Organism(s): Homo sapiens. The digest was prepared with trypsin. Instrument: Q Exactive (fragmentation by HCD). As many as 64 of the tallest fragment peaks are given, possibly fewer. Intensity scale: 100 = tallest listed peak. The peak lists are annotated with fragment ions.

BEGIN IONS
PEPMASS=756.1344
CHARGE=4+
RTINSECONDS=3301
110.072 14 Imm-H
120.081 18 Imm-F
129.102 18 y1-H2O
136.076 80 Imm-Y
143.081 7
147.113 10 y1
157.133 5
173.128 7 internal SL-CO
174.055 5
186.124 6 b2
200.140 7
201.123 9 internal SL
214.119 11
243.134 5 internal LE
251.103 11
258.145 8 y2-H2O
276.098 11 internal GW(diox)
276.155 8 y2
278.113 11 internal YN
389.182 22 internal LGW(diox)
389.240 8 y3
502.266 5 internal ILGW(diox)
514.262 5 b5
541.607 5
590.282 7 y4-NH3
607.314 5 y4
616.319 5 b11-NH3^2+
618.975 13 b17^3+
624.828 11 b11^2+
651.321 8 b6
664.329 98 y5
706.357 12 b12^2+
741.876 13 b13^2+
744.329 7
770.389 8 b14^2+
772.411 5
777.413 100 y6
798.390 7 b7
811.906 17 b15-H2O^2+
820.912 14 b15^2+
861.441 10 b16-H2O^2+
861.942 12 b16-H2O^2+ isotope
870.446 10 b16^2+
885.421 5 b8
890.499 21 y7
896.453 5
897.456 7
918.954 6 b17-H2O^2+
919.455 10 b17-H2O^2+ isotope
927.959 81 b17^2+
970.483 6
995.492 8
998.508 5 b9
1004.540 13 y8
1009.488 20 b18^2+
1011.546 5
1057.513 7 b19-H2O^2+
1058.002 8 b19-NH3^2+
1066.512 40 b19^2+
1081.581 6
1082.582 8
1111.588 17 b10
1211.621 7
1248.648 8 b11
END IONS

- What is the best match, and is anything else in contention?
  GKQEAHFSLIHYAGTVDYNILGW(diox)LEK
Confidence in the match: fairly confident, 90%